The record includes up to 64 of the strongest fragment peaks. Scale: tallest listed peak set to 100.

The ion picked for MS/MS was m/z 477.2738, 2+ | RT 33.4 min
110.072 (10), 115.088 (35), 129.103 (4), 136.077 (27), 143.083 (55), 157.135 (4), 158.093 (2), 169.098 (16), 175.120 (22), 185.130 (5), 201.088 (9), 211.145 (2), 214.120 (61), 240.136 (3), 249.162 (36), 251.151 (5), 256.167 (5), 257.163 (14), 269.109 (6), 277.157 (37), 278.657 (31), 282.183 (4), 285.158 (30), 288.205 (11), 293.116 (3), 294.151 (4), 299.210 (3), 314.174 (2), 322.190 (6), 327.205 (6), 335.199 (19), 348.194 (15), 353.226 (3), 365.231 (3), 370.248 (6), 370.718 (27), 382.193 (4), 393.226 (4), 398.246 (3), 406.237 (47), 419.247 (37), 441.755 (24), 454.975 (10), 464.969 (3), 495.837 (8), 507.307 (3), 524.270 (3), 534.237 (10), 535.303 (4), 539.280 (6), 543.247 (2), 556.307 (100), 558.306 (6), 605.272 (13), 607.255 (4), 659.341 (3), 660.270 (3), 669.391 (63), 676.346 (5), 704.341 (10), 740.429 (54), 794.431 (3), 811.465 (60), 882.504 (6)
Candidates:
1. AAAALHMLR | 99%
Modifications: none | Backbone bonds with an ion: 8 of 8 | From protein: Ras and Rab interactor 1 (RIN1, Q13671) | Taxon: Homo sapiens
Fragment matches:
  110.072 Imm-H
  115.088 a2
  143.083 b2
  157.135 int. AL-CO
  158.093 y1-NH3
  175.120 y1
  185.130 int. AL
  214.120 b3
  251.151 int. LH
  256.167 int. AAL
  257.163 a4
  269.109 int. HM
  278.657 y4^2+
  285.158 b4
  288.205 y2
  322.190 int. ALH
  327.205 int. AAAL
  335.199 y5^2+
  370.248 a5
  370.718 y6^2+
  382.193 int. LHM
  393.226 int. AALH
  398.246 b5
  406.237 y7^2+
  419.247 y3
  441.755 y8^2+
  507.307 a6
  535.303 b6
  539.280 y4-NH3
  556.307 y4
  669.391 y5
  740.429 y6
  811.465 y7
  882.504 y8

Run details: Derived from Homo sapiens. Fragmentation method: HCD.